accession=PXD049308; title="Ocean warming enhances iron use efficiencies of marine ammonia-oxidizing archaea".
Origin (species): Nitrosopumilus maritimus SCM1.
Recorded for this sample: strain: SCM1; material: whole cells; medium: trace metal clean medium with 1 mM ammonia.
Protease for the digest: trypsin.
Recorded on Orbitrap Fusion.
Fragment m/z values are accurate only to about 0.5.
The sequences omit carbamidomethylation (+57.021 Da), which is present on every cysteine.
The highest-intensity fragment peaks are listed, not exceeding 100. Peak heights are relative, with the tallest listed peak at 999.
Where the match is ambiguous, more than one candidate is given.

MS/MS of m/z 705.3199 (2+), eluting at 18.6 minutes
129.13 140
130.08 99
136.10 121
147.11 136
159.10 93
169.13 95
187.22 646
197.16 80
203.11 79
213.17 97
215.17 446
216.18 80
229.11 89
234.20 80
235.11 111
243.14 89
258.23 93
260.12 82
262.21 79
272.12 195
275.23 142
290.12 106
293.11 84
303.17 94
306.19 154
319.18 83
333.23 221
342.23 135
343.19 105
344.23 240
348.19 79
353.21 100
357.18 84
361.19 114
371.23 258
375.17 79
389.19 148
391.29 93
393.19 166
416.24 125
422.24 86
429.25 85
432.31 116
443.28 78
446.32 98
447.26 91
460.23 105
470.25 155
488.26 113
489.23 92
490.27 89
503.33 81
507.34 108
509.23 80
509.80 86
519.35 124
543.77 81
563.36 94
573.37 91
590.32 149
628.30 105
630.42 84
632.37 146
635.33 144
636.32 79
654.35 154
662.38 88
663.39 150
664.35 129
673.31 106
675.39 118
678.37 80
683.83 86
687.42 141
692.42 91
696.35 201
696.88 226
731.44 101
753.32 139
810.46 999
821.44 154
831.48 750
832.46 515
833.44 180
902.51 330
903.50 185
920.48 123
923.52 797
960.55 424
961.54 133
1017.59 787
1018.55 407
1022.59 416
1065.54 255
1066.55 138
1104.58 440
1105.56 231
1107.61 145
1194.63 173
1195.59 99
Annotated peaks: y1 147.11, y3 333.23, y4 432.31, y5 563.36, y6 692.42, y7 821.44, y8 920.48, y9 1017.59, y10 1104.58, b2 159.10, b3 306.19, b4 393.19, y1-H2O 129.13, y2-H2O 258.23, b4-H2O 375.17, b9-H2O 960.55, p-H2O++ 696.35, b9-H2O M+1 961.54, y9 M+1 1018.55, y10 M+1 1105.56
What it could be:
- TGM[+15.9949]SPVEEMVGEK (almost certain)
Modifications: oxidation on M3 | Intensity explained: 24% | Bond coverage: 10 of 12 | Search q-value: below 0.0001 | Protein match: Oxidoreductase FAD/NAD(P)-binding domain protein (Nmar_0267, A9A335) | Observed mass: 1408.625 Da